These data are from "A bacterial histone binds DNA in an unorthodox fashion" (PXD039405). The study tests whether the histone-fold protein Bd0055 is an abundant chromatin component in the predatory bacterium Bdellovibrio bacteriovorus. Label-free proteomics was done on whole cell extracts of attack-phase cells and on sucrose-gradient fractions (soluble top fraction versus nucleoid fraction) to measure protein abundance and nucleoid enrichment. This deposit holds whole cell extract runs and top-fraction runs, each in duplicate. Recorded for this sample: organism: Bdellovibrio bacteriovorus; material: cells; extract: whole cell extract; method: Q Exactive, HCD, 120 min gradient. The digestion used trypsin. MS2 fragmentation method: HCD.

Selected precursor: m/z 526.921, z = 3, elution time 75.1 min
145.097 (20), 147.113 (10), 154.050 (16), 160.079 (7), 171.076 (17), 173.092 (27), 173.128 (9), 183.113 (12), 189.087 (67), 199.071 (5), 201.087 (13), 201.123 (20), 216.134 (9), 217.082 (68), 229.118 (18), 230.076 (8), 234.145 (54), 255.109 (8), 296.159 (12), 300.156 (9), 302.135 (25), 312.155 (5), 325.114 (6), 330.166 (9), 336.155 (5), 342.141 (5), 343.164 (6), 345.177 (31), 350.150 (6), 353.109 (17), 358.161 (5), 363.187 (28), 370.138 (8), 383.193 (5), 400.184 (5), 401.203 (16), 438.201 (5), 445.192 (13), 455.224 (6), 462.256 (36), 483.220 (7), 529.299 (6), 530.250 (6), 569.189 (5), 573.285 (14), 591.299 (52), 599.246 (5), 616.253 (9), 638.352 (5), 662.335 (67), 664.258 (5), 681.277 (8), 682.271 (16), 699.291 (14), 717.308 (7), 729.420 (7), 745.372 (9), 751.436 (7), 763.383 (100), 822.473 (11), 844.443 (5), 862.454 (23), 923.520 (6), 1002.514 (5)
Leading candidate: SELDNGTVTAEVESK
Posterior probability: 99%
Molecular formula: C64H107N17O29
Theoretical neutral mass: 1577.7421 Da
Intensity explained: 77%
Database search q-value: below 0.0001
Species: Bdellovibrio bacteriovorus
Observed mass: 1577.741 Da
Order taken from the database: S1-E2, N5-G6
Fragment annotation: 763.383 y7 | 217.082 b2 | 189.087 a2 | 662.335 y6 | 234.145 y2 | 591.299 y5 | 462.256 y4 | 345.177 y3-18 | 363.187 y3 | 173.092 y3-18^2 | 302.135 internal TAE | 862.454 y8 | 201.123 internal TV | 229.118 internal LD | 401.203 internal VTAE | 699.291 b7-18 | 573.285 y5-18 | 445.192 b4 | 201.087 internal AE | 183.113 internal TV-18 | 147.113 y1 | 616.253 b6 | 216.134 y2-18 | 173.128 internal TV-28 | 300.156 internal AEV | 330.166 b3 | 745.372 y7-18 | 230.076 internal DN | 717.308 b7 | 343.164 internal LDN | 844.443 y8-18 | 312.155 b3-18 | 358.161 internal ELD | 1002.514 y10-18 | 400.184 internal LDNG | 199.071 b2-18